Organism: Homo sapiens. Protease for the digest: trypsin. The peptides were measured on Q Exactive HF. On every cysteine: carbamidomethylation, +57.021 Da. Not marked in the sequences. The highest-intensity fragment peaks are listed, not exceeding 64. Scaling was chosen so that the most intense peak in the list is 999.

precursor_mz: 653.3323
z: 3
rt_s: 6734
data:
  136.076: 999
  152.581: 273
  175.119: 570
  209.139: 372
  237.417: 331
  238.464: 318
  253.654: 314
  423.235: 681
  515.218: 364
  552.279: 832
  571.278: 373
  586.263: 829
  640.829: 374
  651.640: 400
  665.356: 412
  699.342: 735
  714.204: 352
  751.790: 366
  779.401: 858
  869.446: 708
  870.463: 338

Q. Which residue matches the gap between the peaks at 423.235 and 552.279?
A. For a gap of 129.044, the match is glutamate (E), with residue mass 129.043.

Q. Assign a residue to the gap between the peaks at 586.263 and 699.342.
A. A difference of 113.079 is observed; it matches leucine or isoleucine (L/I), residue mass 113.084.

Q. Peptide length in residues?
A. 16 residues long.

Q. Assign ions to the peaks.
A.
y1: 175.119
y3: 423.235
y4: 552.279
y5: 665.356
y6: 779.401
b4: 515.218
b5: 586.263
b6: 699.342
b8: 869.446
immonium Y: 136.076

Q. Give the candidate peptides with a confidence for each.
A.
1. DYVHALVAYFNIEFTR (prob. 0.99)